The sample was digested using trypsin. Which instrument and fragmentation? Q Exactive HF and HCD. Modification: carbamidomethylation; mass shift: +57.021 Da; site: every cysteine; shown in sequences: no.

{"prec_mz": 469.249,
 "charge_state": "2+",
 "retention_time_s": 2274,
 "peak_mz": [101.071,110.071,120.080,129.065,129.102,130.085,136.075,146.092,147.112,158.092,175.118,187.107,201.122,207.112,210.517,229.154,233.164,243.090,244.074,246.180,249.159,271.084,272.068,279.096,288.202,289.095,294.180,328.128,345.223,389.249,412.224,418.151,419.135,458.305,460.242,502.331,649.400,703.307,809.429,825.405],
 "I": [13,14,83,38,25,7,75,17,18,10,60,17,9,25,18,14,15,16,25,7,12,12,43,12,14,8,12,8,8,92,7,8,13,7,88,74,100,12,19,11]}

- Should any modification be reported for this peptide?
  No reportable modification.

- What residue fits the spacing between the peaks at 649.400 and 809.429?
  For a gap of 160.029, the match is cysteine (C) with carbamidomethylation, with residue mass 160.031.

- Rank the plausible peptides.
  1. QCFITLR, 99%

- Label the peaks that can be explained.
  649.400 y5, 389.249 y3, 460.242 p-H2O^2+, 120.080 imm(F), 502.331 y4, 175.118 y1, 272.068 b2-NH3, 809.429 y6, 288.202 y2, 419.135 b3-NH3, 101.071 a1, 271.084 b2-H2O, 158.092 y1-NH3, 418.151 b3-H2O, 289.095 b2

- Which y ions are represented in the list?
  y1, y2, y3, y4, y5 and y6.

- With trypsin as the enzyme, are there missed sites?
  Missed sites: 0.

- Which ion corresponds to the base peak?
  m/z 649.400 is y5: the last 5 residues (FITLR), charge 1+.

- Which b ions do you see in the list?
  b2.